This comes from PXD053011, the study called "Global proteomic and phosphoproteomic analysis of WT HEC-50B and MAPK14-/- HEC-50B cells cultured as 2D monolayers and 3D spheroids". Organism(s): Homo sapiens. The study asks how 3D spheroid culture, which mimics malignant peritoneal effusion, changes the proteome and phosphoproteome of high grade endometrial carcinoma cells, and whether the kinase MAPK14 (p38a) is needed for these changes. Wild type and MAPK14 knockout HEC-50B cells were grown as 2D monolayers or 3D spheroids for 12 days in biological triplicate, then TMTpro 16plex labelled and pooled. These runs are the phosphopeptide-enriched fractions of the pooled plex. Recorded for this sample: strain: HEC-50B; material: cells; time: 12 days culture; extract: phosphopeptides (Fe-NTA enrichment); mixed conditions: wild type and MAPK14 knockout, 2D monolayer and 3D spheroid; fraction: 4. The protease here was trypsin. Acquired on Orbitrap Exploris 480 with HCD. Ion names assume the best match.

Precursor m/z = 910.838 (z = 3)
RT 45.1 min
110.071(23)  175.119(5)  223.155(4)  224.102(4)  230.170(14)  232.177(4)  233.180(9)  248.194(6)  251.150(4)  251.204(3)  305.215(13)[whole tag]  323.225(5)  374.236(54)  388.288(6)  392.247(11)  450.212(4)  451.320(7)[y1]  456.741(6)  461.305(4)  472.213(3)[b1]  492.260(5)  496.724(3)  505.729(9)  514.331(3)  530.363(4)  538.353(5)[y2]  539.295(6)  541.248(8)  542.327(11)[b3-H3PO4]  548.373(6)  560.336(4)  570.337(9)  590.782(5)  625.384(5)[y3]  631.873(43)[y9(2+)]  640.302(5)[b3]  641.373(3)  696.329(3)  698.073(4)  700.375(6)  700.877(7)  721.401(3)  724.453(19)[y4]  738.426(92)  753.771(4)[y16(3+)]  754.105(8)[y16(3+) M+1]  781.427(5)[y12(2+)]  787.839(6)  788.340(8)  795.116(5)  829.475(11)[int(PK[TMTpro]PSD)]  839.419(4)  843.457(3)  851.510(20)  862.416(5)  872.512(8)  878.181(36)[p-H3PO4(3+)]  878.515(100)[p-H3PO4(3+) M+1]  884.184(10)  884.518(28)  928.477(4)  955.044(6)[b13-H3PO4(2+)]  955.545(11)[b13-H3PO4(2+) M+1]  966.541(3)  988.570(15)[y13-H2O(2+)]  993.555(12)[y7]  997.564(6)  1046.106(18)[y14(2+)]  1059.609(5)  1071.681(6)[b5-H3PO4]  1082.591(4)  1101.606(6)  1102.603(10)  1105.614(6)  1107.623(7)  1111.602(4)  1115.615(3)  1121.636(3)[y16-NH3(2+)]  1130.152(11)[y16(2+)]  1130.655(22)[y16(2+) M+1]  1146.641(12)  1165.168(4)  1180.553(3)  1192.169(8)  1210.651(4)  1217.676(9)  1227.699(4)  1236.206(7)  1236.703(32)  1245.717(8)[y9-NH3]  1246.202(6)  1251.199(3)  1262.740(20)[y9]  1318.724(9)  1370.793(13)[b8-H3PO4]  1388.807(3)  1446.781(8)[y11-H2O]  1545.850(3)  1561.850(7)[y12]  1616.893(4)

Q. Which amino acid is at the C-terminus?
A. Lysine, i.e. K.

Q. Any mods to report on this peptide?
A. Yes, the peptide bears a TMTpro tag on the N-terminus, phosphorylation on S1, a TMTpro tag on K5 and a TMTpro tag on K17.

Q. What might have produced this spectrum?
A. [TMTpro]-S[Phospho]PAPK[TMTpro]PSDLRPGDVSSK[TMTpro]
Match probability: 99%
Alternative assignments: none in contention